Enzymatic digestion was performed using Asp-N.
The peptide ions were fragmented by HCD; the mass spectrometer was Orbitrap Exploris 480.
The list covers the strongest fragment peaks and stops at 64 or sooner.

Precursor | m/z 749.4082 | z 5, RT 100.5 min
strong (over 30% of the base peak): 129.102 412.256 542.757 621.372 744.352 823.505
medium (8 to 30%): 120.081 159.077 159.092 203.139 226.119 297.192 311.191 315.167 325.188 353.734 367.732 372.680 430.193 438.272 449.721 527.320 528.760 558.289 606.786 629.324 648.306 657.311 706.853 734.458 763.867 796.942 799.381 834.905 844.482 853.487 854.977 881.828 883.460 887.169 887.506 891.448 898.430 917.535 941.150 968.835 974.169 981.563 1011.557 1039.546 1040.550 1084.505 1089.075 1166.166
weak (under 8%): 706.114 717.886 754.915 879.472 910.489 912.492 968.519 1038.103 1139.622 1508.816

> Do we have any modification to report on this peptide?
Nope.

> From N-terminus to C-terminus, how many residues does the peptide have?
A total of 36 residues.

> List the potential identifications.
DAKDKADPGWQTVNAALQKLGREEAAGVPAKPQVLA
Certainty: probable
Alternatives: none in contention

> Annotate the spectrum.
- y2 +LA, 203.139
- y5 +PQV, 527.320
- y8 +PAK, 823.505
- y8 2+, 412.256
- y16 2+, 796.942
- y17 2+ +L, 853.487
- y18 2+ +K, 917.535
- y19 2+ +Q, 981.563
- y20 2+ +L, 1038.103
- y23 2+ +NAA, 1166.166
- y25 3+ +TV, 844.482
- y26 3+ +Q, 887.169
- b3 +DAK, 315.167
- b4 +D, 430.193
- b5 +K, 558.289
- b6 +A, 629.324
- b7 +D, 744.352
- b7 2+, 372.680
- b9 +PG, 898.430
- b9 2+, 449.721
- b10 +W, 1084.505
- b10 2+, 542.757
- b11 2+ +Q, 606.786
- b12 2+ +T, 657.311
- b13 2+ +V, 706.853
- b14 2+ +N, 763.867
- b15 2+ +A, 799.381
- b16 2+ +A, 834.905
- b17 2+ +L, 891.448
- b27 3+, 941.150
- b28 3+ +V, 974.169
- b12-H2O 2+, 648.306
- a2, 159.077
- internal PQ, 226.119
- internal PAK, 297.192
- internal PQV, 325.188
- internal PQVL, 438.272
- internal PAKPQV, 621.372
- imm. W, 159.092
- y26 3+ isotope, 887.506

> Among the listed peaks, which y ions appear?
y2, y5, y8, y16, y17, y18, y19, y20, y23, y25 and y26.

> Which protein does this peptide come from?
Protein PTCD3 homolog, mitochondrial-like (LOC113508484, A0A7E5X4M0), residues 576 to 611.

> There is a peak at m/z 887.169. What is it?
The signal at m/z 887.169 is annotated y26 3+: the last 26 residues (QTVNAALQKLGREEAAGVPAKPQVLA), charge 3+.